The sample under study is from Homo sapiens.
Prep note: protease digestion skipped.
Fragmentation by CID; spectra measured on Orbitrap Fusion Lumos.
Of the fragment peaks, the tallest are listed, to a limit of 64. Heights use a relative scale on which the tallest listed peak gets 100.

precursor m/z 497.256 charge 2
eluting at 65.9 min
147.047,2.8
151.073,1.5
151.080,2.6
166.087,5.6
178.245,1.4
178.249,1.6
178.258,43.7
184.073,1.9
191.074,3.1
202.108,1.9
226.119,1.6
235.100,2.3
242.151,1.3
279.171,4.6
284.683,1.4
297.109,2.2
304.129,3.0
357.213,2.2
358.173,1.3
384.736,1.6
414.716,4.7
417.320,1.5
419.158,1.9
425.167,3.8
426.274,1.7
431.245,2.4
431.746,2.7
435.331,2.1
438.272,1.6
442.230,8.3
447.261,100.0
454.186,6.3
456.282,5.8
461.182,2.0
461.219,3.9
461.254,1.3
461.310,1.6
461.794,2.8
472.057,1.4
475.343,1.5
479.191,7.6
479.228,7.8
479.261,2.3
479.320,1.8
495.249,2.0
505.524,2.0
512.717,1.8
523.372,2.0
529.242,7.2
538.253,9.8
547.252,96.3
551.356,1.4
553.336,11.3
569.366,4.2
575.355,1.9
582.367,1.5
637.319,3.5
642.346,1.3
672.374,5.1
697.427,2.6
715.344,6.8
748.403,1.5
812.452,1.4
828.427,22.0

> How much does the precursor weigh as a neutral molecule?
992.497 Da = 2 × (m/z − 1.00728).

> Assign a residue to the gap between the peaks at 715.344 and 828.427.
The match is leucine or isoleucine (L/I): gap 113.083, residue mass 113.084.

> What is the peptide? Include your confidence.
- YSAPQPALF - 95%

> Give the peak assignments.
447.261 y4, 547.252 b5, 828.427 b8, 529.242 b5-H2O, 715.344 b7, 166.087 y1, 672.374 y6, 279.171 y2, 304.129 b3-H2O, 226.119 int. PQ